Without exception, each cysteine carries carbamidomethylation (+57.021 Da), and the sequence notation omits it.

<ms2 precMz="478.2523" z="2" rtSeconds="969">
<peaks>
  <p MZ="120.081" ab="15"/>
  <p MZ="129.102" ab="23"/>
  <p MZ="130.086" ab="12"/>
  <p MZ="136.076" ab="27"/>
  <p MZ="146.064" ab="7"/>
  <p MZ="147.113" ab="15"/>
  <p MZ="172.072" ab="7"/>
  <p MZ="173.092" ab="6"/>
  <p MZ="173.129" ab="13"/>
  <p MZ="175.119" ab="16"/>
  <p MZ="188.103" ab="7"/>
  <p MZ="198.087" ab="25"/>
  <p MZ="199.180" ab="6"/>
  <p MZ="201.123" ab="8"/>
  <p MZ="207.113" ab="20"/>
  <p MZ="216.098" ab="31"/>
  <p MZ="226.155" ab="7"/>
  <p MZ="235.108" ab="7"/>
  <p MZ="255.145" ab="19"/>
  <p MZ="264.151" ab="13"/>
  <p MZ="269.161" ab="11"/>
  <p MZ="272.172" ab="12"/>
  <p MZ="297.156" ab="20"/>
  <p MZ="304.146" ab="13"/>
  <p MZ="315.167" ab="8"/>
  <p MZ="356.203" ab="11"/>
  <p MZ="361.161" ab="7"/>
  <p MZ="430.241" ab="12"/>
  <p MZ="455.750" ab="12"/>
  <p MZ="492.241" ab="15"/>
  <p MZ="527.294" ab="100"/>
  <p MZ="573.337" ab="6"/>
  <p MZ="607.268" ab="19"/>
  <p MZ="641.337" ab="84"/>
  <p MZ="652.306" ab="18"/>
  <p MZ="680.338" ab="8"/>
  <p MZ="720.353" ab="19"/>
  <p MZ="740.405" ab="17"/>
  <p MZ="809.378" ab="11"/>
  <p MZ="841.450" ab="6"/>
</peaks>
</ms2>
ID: (+43.01)-ATVNPSAPR
P(correct): 99%
Other contenders: none close
Modifications: carbamylation on the N-terminus
Elemental formula: C39H66N14O14
Theoretical neutral mass: 954.4883 Da
Precursor error: +1.8 ppm
Intensity explained: 59%
Backbone bonds with an ion: 7 of 8
Protein match: Monocyte differentiation antigen CD14 (CD14, P08571)
Assigned peaks: {"internal TV-CO": 173.13, "y1+": 175.12, "a2+": 188.10, "b2-H2O+": 198.09, "internal TV": 201.12, "y4-NH3++": 207.11, "b2+": 216.10, "y2-NH3+": 255.15, "y5++": 264.15, "y2+": 272.17, "b3-H2O+": 297.16, "b3+": 315.17, "y4+": 430.24, "y5+": 527.29, "y6+": 641.34, "y7+": 740.41, "y8+": 841.45}

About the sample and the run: The sample originates from Homo sapiens. Sample details: clinical group: histologically normal; time: adult; material: monocytes; extract: basic reversed-phase peptide fractionation; method: basic reversed-phase fractionation, LTQ Orbitrap Elite; fraction: 12. Proteins were proteolysed with trypsin. How were the ions fragmented? By HCD.